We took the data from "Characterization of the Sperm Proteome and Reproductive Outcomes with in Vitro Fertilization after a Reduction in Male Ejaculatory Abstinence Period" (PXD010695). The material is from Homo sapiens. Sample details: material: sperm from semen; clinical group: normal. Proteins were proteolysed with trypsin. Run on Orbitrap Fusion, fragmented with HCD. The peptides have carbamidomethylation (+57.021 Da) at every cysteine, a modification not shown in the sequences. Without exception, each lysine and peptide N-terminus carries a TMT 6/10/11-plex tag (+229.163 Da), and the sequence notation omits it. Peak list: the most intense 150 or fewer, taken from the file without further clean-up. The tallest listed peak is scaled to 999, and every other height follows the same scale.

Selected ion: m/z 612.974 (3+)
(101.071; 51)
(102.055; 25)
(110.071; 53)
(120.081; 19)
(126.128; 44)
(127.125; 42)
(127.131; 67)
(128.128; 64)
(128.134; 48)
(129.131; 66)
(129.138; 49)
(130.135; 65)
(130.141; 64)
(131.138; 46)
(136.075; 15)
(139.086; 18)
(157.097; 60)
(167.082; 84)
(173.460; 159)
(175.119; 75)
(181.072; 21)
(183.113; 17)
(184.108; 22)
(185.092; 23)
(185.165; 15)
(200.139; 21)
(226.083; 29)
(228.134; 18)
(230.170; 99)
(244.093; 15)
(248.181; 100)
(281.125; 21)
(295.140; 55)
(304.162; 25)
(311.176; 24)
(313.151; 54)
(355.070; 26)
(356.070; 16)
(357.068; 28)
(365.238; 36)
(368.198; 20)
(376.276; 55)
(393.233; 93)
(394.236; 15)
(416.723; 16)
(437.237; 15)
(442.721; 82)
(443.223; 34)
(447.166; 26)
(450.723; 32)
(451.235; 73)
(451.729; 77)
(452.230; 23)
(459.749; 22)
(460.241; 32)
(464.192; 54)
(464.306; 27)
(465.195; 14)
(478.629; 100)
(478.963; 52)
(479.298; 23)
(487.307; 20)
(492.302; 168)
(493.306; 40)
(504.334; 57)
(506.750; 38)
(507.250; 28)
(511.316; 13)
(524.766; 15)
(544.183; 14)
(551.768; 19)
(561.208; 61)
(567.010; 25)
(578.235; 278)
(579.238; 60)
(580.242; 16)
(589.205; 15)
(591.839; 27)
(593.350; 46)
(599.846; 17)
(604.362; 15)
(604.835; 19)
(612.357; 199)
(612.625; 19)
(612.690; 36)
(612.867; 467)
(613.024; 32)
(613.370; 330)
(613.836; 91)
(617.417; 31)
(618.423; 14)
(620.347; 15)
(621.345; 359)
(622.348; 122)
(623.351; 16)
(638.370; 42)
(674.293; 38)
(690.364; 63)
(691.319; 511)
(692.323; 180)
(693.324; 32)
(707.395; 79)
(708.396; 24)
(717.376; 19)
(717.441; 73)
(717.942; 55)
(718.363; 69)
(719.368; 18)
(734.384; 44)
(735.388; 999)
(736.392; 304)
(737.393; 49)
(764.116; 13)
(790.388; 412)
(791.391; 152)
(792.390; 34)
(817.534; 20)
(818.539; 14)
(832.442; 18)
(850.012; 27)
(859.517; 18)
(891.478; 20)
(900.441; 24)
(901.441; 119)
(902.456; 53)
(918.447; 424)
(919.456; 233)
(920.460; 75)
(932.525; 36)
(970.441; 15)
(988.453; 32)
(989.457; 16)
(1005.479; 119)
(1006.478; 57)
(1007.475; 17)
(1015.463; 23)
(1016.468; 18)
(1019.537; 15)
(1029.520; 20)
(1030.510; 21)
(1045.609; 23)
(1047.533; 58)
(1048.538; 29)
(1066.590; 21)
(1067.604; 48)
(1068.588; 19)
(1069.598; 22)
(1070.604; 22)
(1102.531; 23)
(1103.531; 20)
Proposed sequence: YVENPSQVLNCER (confidence 99%)
Molecular formula: C75[13C]4H126N21[15N]O26S | Matched intensity: 66% | Bonds covered: 12 of 12 | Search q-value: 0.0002 | Protein match: Nuclear pore complex protein Nup155 (NUP155, O75694) | Residues: 1334-1346 | Species: Homo sapiens | Residues the ladder does not order: none
Marked peaks:
| m/z | ion |
|---|---|
| 101.071 | immonium Q |
| 102.055 | immonium E |
| 126.128 | tag reporter |
| 127.125 | tag reporter |
| 127.131 | tag reporter |
| 128.128 | tag reporter |
| 128.134 | tag reporter |
| 129.131 | tag reporter |
| 129.138 | tag reporter |
| 130.135 | tag reporter |
| 130.141 | tag reporter |
| 131.138 | tag reporter |
| 136.075 | immonium Y |
| 157.097 | internal PS-CO |
| 167.082 | internal PS-H2O |
| 175.119 | y1 |
| 185.092 | internal PS |
| 200.139 | internal QV-CO |
| 226.083 | internal EN-H2O |
| 228.134 | internal QV |
| 230.170 | intact tag |
| 244.093 | internal EN |
| 295.140 | internal PSQ-H2O |
| 304.162 | y2 |
| 313.151 | internal PSQ |
| 365.238 | a1 |
| 393.233 | b1 |
| 394.236 | b1 isotope |
| 447.166 | y3-NH3 |
| 450.723 | y7-H2O^2 |
| 464.192 | y3 |
| 464.306 | a2 |
| 465.195 | y3 isotope |
| 492.302 | b2 |
| 493.306 | b2 isotope |
| 551.768 | y9^2 |
| 561.208 | y4-NH3 |
| 578.235 | y4 |
| 579.238 | y4 isotope |
| 580.242 | y4 2nd isotope |
| 593.350 | a3 |
| 621.345 | b3 |
| 622.348 | b3 isotope |
| 623.351 | b3 2nd isotope |
| 674.293 | y5-NH3 |
| 691.319 | y5 |
| 692.323 | y5 isotope |
| 693.324 | y5 2nd isotope |
| 707.395 | a4 |
| 708.396 | a4 isotope |
| 717.376 | b4-H2O |
| 718.363 | b4-NH3 |
| 719.368 | b4-NH3 isotope |
| 735.388 | b4 |
| 736.392 | b4 isotope |
| 737.393 | b4 2nd isotope |
| 790.388 | y6 |
| 791.391 | y6 isotope |
| 792.390 | y6 2nd isotope |
| 832.442 | b5 |
| 900.441 | y7-H2O |
| 918.447 | y7 |
| 919.456 | y7 isotope |
| 920.460 | y7 2nd isotope |
| 988.453 | y8-NH3 |
| 989.457 | y8-NH3 isotope |
| 1005.479 | y8 |
| 1006.478 | y8 isotope |
| 1007.475 | y8 2nd isotope |
| 1019.537 | a7 |
| 1029.520 | b7-H2O |
| 1030.510 | b7-NH3 |
| 1047.533 | b7 |
| 1048.538 | b7 isotope |
| 1102.531 | y9 |
| 1103.531 | y9 isotope |